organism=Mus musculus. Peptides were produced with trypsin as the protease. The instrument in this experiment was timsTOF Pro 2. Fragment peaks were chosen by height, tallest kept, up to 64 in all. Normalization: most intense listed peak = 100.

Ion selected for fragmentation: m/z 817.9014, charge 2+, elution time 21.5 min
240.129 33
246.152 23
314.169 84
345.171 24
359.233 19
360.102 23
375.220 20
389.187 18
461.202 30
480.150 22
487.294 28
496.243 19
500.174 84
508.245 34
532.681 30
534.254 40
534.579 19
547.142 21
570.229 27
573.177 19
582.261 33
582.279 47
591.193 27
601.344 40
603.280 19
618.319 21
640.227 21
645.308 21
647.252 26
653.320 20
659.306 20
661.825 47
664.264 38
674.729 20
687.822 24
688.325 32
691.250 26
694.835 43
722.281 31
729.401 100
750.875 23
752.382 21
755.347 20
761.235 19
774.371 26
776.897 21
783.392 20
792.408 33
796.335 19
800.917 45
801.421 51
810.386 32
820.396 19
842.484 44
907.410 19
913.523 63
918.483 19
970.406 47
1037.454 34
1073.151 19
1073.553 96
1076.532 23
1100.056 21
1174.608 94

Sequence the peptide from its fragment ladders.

The uncharged mass of the precursor at m/z 817.9014 (2+) is 1633.788 Da.

The y-ion series, read from the C-terminus, with a start of 19.018 (water plus a proton):
y2 246.152: +227.134 = perhaps A + R, or L/I + N, or Q + V (order unknown)
y3 359.233: +113.081 = L/I
y4 487.294: +128.061 = Q
y5 601.344: +114.050 = N
y6 729.401: +128.057 = Q
y7 842.484: +113.083 = L/I
y8 913.523: +71.039 = A
y9 1073.553: +160.030 = C(+57.02)
y10 1174.608: +101.055 = T
Step from the last y ion to MH+: 460.19 = a gap that this step does not resolve

b series (read from the N-terminus; start 1.007, a proton):
b(n) 314.169: +313.162 = a gap that this step does not resolve
b(n) 461.202: +147.033 = M(+15.99)
b(n) 722.281: +261.079 = perhaps C(+57.02) + T, or M(+15.99) + N (order unknown)

Partial sequence: [313.162]M[+15.9949]TC[+57.0215]ALQNQL[227.134]. Read L as L or I.

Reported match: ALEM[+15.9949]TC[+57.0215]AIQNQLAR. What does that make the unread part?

ALE weighs 313.164, for the gap of 313.162.
AR weighs 227.138, for the gap of 227.134.
Peptide mass: 1633.792 Da (calculated).

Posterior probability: 99%
Ion assignments:
mz,ion
729.401,y6
1073.553,y9
1174.608,y10
314.169,b3
913.523,y8
842.484,y7
601.344,y5
722.281,b6
461.202,b4
487.294,y4
246.152,y2
359.233,y3